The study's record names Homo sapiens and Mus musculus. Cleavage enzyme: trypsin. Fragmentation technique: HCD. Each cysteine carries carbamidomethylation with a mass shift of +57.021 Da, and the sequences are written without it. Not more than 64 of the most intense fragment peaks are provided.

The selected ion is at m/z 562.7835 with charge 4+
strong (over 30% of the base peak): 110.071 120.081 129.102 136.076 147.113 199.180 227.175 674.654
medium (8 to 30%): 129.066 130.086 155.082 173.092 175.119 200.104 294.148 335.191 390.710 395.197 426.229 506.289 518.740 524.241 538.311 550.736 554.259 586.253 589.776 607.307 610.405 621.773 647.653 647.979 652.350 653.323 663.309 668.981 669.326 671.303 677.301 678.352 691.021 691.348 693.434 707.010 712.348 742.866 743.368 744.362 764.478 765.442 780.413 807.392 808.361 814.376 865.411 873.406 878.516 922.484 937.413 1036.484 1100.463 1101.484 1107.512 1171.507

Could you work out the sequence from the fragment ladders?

Precursor m/z 562.7835 at 4+ works out to 2247.105 Da neutral mass.

The y-ion series, read from the C-terminus, with a start of 19.018 (water plus a proton):
y1 147.113: +128.095 = K
y2 294.148: +147.035 = M(+15.99)
y3 395.197: +101.049 = T
y4 524.241: +129.044 = E
y5 671.303: +147.062 = F
y6 808.361: +137.058 = H
y7 937.413: +129.052 = E
y8 1100.463: +163.050 = Y
y9 1171.507: +71.044 = A
Remainder from the last y ion to MH+: 1076.61 = residues left unassigned

Take a proton (1.007) as the start and read the b series from the N-terminus:
b2 227.175: +226.168 = a gap consistent with L/I + L/I
b? 610.405: +383.230 = residues left unassigned
b? 764.478: +154.073 = a gap consistent with G + P
b? 878.516: +114.038 = N

Joining the ladders at b 878.516 and y 1171.507: 199.10 = a gap consistent with A + Q

What the steps support is <gap 226.168><gap 383.230><gap 154.073>N<gap 199.10>AYEHFETM(ox)K; they leave the rest open.

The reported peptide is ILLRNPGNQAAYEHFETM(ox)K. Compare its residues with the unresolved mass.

226.168 = IL (calculated 226.168)
383.230 = LRN (calculated 383.228)
154.073 = PG (calculated 154.074)
199.10 = QA (calculated 199.096)
The whole peptide comes to 2247.111 Da, against 2247.105 measured.

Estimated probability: 0.99
Interpreted peaks: H immonium 110.071, F immonium 120.081, y1-18 129.102, y1-17 130.086, Y immonium 136.076, y1 147.113, PG internal 155.082, a2 199.180, QA internal 200.104, b2 227.175, y2 294.148, y3 395.197, y8-64^2 518.740, y4 524.241, y8^2 550.736, y9-64^2 554.259, y9^2 586.253, y10-64^2 589.776, y5-64 607.307, b5 610.405, y10^2 621.773, y5 671.303, y17^3 674.654, y11-17^2 677.301, y18^3 712.348, y6-64 744.362, b7 764.478, b14-18^2 780.413, y6 808.361, y7-64 873.406, b8 878.516, y7 937.413, y8 1100.463, y9-64 1107.512, y9 1171.507